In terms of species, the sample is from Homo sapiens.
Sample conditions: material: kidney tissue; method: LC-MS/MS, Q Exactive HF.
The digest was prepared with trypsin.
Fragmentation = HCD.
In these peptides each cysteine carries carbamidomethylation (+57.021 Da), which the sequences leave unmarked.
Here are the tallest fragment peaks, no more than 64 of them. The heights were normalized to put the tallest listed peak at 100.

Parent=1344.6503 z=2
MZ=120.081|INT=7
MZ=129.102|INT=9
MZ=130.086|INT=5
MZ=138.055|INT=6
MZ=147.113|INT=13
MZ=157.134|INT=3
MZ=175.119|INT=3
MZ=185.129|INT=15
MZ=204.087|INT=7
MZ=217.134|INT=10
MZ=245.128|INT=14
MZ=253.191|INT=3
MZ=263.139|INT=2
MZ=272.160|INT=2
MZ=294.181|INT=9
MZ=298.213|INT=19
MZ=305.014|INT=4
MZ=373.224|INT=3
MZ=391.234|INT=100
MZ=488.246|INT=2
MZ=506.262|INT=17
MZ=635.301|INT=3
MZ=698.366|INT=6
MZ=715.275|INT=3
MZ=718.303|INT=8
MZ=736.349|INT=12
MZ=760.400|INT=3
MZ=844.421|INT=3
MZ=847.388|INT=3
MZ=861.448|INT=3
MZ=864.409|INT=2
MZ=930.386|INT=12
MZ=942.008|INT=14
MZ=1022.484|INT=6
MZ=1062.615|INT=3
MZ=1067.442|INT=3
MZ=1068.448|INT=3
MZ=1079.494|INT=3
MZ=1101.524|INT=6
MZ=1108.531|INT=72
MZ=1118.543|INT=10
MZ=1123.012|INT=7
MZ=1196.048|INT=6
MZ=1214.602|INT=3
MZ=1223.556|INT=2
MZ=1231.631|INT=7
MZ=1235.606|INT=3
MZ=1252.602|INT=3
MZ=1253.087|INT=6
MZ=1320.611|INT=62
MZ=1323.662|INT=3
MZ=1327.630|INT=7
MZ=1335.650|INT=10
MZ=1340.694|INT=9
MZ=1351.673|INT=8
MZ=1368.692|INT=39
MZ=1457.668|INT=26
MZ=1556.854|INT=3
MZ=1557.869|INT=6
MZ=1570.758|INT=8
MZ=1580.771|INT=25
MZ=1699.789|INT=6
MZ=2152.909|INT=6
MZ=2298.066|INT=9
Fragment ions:
* 147.113 = y1 +K
* 294.181 = y2 +F
* 391.234 = y3 +P
* 506.262 = y4 +D
* 635.301 = y5 +E
* 736.349 = y6 +T
* 864.409 = y7 +Q
* 1108.531 = y9 +PF
* 1223.556 = y10 +D
* 1320.611 = y11 +P
* 1457.668 = y12 +H
* 1570.758 = y13 +L
* 1699.789 = y14 +E
* 1196.048 = y20++
* 185.129 = b2 +AL
* 298.213 = b3 +L
* 760.400 = b7
* 861.448 = b8 +T
* 1118.543 = b10 +QE
* 1231.631 = b11 +L
* 1368.692 = b12 +H
* 1580.771 = b14 +PD
* 2298.066 = b20
* 129.102 = y1-H2O
* 130.086 = y1-NH3
* 373.224 = y3-H2O
* 488.246 = y4-H2O
* 847.388 = y7-NH3
* 844.421 = b8-NH3
* 1101.524 = b10-NH3
* 1214.602 = b11-NH3
* 1351.673 = b12-NH3
* 157.134 = a2
* 1340.694 = a12
* 1335.650 = prec-H2O++
* 217.134 = internal PF-CO
* 245.128 = internal PF
* 718.303 = internal PFQTED
* 120.081 = imm(F)
Proposed peptide: ALLFSNNTQELHPDPFQTEDPFK
Probability correct: 99%
Modifications: none | Precursor error: -0.3 ppm | Protein match: Epidermal growth factor receptor substrate 15-like 1 (EPS15L1, Q9UBC2) | Protein's organism: Homo sapiens | Measured neutral mass: 2687.286 Da | Stretches of unproven order: A1-L2, F4-N7, P15-F16